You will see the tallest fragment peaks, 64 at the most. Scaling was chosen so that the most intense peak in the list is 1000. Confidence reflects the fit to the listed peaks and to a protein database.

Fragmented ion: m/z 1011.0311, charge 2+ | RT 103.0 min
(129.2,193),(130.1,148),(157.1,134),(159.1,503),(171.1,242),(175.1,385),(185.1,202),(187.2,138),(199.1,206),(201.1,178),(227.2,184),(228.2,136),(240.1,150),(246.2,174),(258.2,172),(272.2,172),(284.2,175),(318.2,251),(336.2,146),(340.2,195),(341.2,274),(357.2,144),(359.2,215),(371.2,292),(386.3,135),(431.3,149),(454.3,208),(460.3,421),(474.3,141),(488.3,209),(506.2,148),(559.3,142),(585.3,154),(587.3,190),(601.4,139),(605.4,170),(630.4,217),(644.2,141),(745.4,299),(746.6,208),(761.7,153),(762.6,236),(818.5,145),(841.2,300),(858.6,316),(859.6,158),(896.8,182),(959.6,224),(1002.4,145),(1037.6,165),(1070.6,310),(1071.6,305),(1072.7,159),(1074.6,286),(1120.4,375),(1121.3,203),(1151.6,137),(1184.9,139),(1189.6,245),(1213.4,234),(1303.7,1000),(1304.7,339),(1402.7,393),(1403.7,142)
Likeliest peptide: IGISTFVNDDTIDAVTLAR (0.99)
PTMs: none | Calculated mass: 2020.0477 Da | Precursor error: -0.0 ppm | Explained intensity: 45% | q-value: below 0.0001 | Order not shown by the fragments: I1-G2, T5-F6
Peaks accounted for:
  1303.7 y12
  460.3 y4
  1402.7 y13
  175.1 y1
  1304.7 y12 isotope
  858.6 y8
  745.4 y7
  371.2 b4
  1074.6 y10
  341.2 y3-H2O
  1189.6 y11
  171.1 b2
  959.6 y9
  630.4 y6
  359.2 y3
  454.3 b5-H2O
  284.2 b3
  246.2 y2
  859.6 y8 isotope
  559.3 y5
  1403.7 y13 isotope
  601.4 b6-H2O
  157.1 y1-H2O

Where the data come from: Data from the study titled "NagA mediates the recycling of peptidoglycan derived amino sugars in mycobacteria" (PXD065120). The biological source of the sample is Mycolicibacterium smegmatis. The sample: material: whole cells; medium: Middlebrook 7H9; time: mid-exponential phase (OD600 0.8); genotype: wild type. The protease used was trypsin. Measurements were performed with Orbitrap Fusion as the instrument. Fragment tolerance: 0.5 m/z.